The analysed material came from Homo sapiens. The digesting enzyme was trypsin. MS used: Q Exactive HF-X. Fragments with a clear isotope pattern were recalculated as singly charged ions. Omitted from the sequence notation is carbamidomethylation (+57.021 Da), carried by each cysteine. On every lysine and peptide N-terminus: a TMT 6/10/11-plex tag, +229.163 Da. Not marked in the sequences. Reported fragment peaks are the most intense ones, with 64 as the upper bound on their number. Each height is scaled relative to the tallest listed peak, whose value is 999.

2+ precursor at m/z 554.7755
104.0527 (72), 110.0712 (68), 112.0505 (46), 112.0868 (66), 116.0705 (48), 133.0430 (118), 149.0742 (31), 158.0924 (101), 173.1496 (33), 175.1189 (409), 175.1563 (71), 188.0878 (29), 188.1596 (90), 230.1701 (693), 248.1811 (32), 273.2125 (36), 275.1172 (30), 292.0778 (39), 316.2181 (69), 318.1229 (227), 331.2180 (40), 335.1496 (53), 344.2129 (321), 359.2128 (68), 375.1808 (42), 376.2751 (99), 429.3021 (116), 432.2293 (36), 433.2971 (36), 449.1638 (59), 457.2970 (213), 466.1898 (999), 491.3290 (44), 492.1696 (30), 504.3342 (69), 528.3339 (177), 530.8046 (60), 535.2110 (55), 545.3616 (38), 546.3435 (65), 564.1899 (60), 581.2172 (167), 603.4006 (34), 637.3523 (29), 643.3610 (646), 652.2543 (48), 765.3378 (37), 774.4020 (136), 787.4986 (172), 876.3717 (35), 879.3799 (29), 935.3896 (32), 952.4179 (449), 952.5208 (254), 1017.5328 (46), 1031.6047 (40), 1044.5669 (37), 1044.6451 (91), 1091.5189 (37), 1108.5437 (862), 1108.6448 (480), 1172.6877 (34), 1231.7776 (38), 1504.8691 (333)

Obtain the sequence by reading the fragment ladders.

With a charge of 2+, the precursor at m/z 554.7755 amounts to 1107.536 Da as a neutral molecule.

y series, C-terminal end first, starting from the mass of water plus a proton (19.018):
y1 175.1189: +156.1011 = R
y2 335.1496: +160.0307 = C(+57.02)
y3 466.1898: +131.0402 = M
y4 581.2172: +115.0274 = tentatively D
y5 652.2543: +71.0371 = A
y6 765.3378: +113.0835 = L/I
From the final y ion to the whole peptide (MH+): 343.21 = N with the terminal +229.16

b ions: N-terminus first, starting mass one proton (1.007):
b1 344.2129: +343.2056 = N with the terminal +229.16
b2 457.2970: +113.0841 = L/I
b3 528.3339: +71.0369 = A
b4 643.3610: +115.0271 = tentatively D
b5 774.4020: +131.0410 = M
From the last b ion up to MH+ less water: 316.13 = a gap that may be C(+57.02) + R (this step gives no order)

Putting the steps together: NLA[gap 115.0271]MCR. This is not a full sequence. I and L are not distinguished.

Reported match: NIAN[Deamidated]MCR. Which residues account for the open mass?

N[Deamidated] accounts for the 115.0271 gap (calc. 115.027).
Calculated mass 1107.537 Da; observed 1107.536 Da.

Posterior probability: 0.99
Fragment assignments: 104.0527 -> M immonium, 112.0868 -> R-17 immonium, 133.0430 -> C(cam) immonium, 158.0924 -> y1-17, 175.1189 -> y1, 230.1701 -> intact tag, 292.0778 -> int. MC, 316.2181 -> a1, 318.1229 -> y2-17, 335.1496 -> y2, 344.2129 -> b1, 429.3021 -> a2, 449.1638 -> y3-17, 457.2970 -> b2, 466.1898 -> y3, 528.3339 -> b3, 564.1899 -> y4-17, 581.2172 -> y4, 643.3610 -> b4, 652.2543 -> y5, 765.3378 -> y6, 774.4020 -> b5, 1108.5437 -> precursor